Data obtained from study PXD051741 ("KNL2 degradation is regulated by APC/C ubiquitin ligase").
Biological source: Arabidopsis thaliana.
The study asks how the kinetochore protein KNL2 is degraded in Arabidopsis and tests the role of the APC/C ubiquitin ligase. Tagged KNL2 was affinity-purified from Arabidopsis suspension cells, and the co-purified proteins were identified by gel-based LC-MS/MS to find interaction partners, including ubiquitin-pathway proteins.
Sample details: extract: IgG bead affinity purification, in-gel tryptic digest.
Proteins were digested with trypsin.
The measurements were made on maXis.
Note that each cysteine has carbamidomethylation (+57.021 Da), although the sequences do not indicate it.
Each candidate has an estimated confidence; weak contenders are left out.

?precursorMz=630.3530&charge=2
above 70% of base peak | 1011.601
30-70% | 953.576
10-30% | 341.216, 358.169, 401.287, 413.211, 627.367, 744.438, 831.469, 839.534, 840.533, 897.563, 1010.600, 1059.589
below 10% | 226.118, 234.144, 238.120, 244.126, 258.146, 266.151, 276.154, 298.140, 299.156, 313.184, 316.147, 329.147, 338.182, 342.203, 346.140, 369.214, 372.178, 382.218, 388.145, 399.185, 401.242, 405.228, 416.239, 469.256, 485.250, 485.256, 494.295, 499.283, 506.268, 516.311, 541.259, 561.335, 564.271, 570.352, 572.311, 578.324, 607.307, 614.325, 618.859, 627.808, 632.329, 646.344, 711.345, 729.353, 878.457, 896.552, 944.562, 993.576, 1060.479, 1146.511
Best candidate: VTDLSLHYLAK
Reliability: leaning
Marked peaks:
b3-H2O+ 298.140
b3+ 316.147
y7++ 416.239
y4+ 494.295
y5-NH3+ 614.325
y6+ 744.438
y7+ 831.469
y8+ 944.562
y9+ 1059.589